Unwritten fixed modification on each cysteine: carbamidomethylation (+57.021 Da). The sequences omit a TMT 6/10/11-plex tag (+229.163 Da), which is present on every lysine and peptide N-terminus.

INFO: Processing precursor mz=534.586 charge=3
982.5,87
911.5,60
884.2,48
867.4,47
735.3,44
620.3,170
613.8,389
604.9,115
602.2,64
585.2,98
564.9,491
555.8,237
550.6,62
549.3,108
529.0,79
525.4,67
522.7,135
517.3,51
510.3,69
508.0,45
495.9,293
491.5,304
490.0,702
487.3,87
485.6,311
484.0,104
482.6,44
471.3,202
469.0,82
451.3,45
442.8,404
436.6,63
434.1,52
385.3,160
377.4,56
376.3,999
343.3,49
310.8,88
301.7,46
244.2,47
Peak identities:
310.8  y3²⁺
343.3  b1
376.3  y1
377.4  y1 iso1
385.3  b5-H3PO4²⁺
434.1  b5²⁺
442.8  b6-H3PO4²⁺
471.3  b2
487.3  y2-H2O
491.5  b6²⁺
517.3  y7-H3PO4²⁺
549.3  b7²⁺
564.9  b8-H3PO4²⁺
585.2  b3
604.9  b8-H2O²⁺
613.8  b8²⁺
620.3  y3
867.4  b5
982.5  b6
Candidates:
1. LQNS[+79.9663]DDDEK	almost certain, 99%
Chemical formula: C57[13C]8H107N14[15N]2O28P
Theoretical neutral mass: 1600.7387 Da
Explained intensity: 60%
Bonds covered: 7 of 8
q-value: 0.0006
Protein match: RNA polymerase-associated protein LEO1 (LEO1, Q8WVC0)
Position in protein: 176-184
Organism: Homo sapiens
Stretches of unproven order: S4-D5

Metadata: Sample: Homo sapiens. Nuclear/cytosolic fractionation; LysC/trypsin digestion, TMT labelling and pooling, Fe-NTA phosphopeptide enrichment, high-pH reversed-phase fractionation (6 fractions); nanoLC on Accucore150 C18, Orbitrap Fusion Lumos, SPS-MS3 TMT. Recorded for this sample: strain: HEK293T; material: cells; extract: phosphopeptide enrichment (Fe-NTA); fraction: 1. The proteins underwent trypsin digestion. MS2 spectra: CID, acquired on Orbitrap Fusion Lumos. Fragments were measured at unit resolution, so match them within 0.5 m/z.